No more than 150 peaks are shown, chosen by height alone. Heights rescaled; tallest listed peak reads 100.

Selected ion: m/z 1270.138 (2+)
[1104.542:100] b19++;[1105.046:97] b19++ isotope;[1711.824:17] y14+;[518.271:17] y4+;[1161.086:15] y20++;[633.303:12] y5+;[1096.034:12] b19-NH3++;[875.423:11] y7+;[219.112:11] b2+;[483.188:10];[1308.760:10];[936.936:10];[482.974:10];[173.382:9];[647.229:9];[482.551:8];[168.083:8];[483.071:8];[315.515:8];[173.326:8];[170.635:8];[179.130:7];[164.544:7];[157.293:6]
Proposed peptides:
1. AFIPASQLSTEYVEKLEDWQGK: 90%
Modifications: none; Monoisotopic mass: 2538.2642 Da; Cleavages seen: 6 of 21

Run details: Conditions of this sample: material: cell lysate; treatment: vehicle (DMSO); time: 4 h. Digestion was done with trypsin. Data acquired on Orbitrap Fusion.